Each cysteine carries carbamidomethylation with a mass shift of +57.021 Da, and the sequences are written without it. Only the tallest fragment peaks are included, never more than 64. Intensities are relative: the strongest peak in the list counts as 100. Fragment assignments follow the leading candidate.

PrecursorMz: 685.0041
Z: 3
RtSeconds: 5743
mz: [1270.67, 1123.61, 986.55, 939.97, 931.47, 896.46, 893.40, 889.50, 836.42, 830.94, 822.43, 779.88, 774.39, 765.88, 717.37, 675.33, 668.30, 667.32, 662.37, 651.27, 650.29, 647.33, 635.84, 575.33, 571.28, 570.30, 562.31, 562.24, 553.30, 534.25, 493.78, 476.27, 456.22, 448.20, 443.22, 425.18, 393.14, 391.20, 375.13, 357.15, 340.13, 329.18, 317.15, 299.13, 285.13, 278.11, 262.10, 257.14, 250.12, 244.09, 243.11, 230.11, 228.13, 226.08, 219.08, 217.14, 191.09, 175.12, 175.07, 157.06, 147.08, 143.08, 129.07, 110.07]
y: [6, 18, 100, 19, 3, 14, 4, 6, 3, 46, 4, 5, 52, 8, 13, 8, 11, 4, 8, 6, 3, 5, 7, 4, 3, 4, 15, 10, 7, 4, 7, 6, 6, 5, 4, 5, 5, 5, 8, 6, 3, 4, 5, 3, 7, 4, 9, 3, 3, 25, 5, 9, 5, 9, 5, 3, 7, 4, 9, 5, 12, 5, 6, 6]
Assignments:
175.12  y1
476.27  y4
575.33  y5
662.37  y6
889.50  y8
986.55  y9
493.78  y9^2+
1123.61  y10
562.31  y10^2+
1270.67  y11
635.84  y11^2+
717.37  y12^2+
774.39  y13^2+
830.94  y14^2+
896.46  y15^2+
939.97  y16^2+
175.07  b2
262.10  b3
393.14  b4
553.30  y10-18^2+
765.88  y13-17^2+
822.43  y14-17^2+
931.47  y16-17^2+
157.06  b2-18
244.09  b3-18
375.13  b4-18
147.08  a2
191.09  internal SM-28
219.08  internal SM
228.13  internal IN
250.12  internal NY-28
257.14  internal FH-28
278.11  internal NY
285.13  internal FH
391.20  internal INY
425.18  internal NYF
448.20  internal YFH
562.24  internal NYFH
110.07  imm(H)
Ranked matches:
- SSSMINYFHPNLSVGMIR 99%
Molecular formula: C90H141N25O26S2; Precursor error: -0.8 ppm; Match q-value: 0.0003; Taxon: Saccharomyces cerevisiae; Observed mass: 2051.990 Da; Order taken from the database: N11-L12, G15-I17

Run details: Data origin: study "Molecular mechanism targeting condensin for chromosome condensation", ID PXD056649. Origin (species): Saccharomyces cerevisiae. The sample: material: recombinant full-length Sgo1 with condensin holo-complex; treatment: BS3 crosslinking; extract: gel band, GluC then trypsin digest. Proteins were cut into peptides with trypsin. The data come from Orbitrap Fusion Lumos.